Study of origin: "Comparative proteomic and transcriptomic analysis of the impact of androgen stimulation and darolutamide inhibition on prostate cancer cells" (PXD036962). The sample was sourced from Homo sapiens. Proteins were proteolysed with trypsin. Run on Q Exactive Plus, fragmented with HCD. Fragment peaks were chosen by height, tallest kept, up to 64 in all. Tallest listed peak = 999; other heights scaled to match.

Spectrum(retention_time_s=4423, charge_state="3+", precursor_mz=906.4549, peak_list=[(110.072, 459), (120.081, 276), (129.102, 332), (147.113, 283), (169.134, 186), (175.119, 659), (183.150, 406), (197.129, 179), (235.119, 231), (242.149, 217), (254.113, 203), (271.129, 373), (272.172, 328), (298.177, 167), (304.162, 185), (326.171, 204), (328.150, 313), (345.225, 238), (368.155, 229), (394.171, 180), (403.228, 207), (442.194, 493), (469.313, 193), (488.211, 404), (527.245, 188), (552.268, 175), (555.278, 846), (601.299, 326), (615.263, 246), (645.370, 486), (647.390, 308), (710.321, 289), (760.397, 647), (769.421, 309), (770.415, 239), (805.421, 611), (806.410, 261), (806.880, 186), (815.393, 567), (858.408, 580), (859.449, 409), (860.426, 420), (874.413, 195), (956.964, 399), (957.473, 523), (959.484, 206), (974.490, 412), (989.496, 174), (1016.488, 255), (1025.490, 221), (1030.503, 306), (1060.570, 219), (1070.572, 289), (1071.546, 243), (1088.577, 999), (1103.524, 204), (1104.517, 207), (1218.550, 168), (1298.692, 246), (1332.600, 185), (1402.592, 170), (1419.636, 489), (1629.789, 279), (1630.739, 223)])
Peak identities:
- y1, 175.119
- y2, 304.162
- y3, 403.228
- y5, 645.370
- y6, 760.397
- y7, 859.449
- y8, 974.490
- y9, 1103.524
- y9++, 552.268
- y10, 1218.550
- y11, 1332.600
- y12, 1419.636
- y12++, 710.321
- y14, 1629.789
- y14++, 815.393
- y17++, 956.964
- y18++, 1025.490
- b2, 271.129
- b3, 328.150
- b4, 442.194
- b5, 555.278
- b7, 805.421
- b9, 989.496
- b10, 1088.577
- b12, 1298.692
- y8-NH3, 957.473
- y12-NH3, 1402.592
- y14-NH3++, 806.880
- y18-H2O++, 1016.488
- b10-H2O, 1070.572
- b10-NH3, 1071.546
- internal VP-CO, 169.134
- internal VP, 197.129
- internal HP, 235.119
- internal PIS, 298.177
- internal PISND, 527.245
- imm. H, 110.072
Top hit: [Formyl]-EIGNLLHPSVPISNDEDVDNKVER (90%)
Molecular formula: C115H185N33O43
Monoisotopic mass: 2716.3304 Da
Bond coverage: 19 of 23
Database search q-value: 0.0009
Protein match: Serine--tRNA ligase, cytoplasmic (SARS1, P49591)
Species: Homo sapiens
Neutral mass: 2716.343 Da